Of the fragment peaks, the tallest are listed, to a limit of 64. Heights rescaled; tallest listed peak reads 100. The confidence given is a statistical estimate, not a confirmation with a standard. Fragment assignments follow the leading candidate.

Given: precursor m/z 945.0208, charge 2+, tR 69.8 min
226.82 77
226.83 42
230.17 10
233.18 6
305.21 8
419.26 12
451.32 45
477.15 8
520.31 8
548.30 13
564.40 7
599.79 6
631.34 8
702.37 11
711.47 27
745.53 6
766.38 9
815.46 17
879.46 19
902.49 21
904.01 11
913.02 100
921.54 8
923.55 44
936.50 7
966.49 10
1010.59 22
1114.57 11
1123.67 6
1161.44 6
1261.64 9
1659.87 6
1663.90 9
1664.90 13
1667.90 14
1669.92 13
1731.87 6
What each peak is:
ion	m/z
y1	451.32
y2	564.40
y3	711.47
y5	923.55
y6	1010.59
y7	1123.67
b1	419.26
b2	548.30
b4	766.38
b5	879.46
b6	966.49
b3-CH4SO	631.34
b4-CH4SO	702.37
b5-CH4SO	815.46
b6-CH4SO	902.49
b8-CH4SO	1114.57
b9-CH4SO	1261.64
a2	520.31
precursor-CH4SO++	913.02
precursor-NH3++	936.50
tag ion	305.21
Match: (+304.21)-NEM(+15.99)ALSPDFIK(+304.21)
Probability: 99%
Chemical formula: C72[13C]14H139N15[15N]4O25S | Error: +0.5 ppm | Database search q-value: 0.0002 | Taxon: Bdellovibrio bacteriovorus | Observed mass: 1888.027 Da

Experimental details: Species of origin: Bdellovibrio bacteriovorus HD100. Recorded for this sample: strain: HD100 and K-12 MG1655; material: cell pellet; genotype: wild type; medium: Ca/HEPES buffer. Digestion protease: trypsin. Instrument of acquisition: Orbitrap Fusion Lumos.